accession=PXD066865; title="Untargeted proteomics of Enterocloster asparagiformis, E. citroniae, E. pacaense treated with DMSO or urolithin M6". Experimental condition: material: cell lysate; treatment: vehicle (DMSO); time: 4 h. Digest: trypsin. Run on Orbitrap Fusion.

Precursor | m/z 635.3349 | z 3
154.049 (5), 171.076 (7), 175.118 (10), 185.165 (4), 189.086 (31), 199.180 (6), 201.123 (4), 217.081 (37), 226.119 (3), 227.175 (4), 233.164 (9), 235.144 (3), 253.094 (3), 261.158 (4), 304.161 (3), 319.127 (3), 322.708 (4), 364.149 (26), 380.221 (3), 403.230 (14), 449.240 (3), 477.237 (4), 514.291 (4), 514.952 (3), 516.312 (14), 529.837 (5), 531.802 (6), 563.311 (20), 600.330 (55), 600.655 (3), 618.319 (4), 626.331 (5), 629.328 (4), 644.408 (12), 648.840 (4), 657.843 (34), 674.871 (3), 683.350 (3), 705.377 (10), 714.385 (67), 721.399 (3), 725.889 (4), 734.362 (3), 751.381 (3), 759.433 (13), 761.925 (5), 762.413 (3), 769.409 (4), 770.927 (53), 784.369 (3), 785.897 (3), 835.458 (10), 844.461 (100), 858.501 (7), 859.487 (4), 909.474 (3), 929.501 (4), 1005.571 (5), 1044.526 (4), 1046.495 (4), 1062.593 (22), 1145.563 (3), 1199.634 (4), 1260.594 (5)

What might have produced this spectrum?
1. SEFLLDHGFVDKIVER (prob. 0.99)

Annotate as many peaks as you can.
* 175.118 = y1
* 189.086 = a2
* 199.180 = int LL-CO
* 217.081 = b2
* 227.175 = int LL
* 233.164 = int FL-CO
* 253.094 = int DH
* 261.158 = int FL
* 304.161 = y2
* 322.708 = y5 2+
* 364.149 = b3
* 380.221 = y6 2+
* 403.230 = y3
* 449.240 = a4
* 477.237 = b4
* 514.291 = y13 3+
* 516.312 = y4
* 531.802 = y9 2+
* 563.311 = y14 3+
* 600.330 = y10 2+
* 629.328 = precursor-H2O 3+
* 644.408 = y5
* 648.840 = y11-H2O 2+
* 657.843 = y11 2+
* 705.377 = y12-H2O 2+
* 714.385 = y12 2+
* 751.381 = b13 2+
* 759.433 = y6
* 761.925 = y13-H2O 2+
* 762.413 = y13-NH3 2+
* 770.927 = y13 2+
* 835.458 = y14-H2O 2+
* 844.461 = y14 2+
* 858.501 = y7
* 1005.571 = y8
* 1046.495 = b9
* 1062.593 = y9
* 1145.563 = b10
* 1260.594 = b11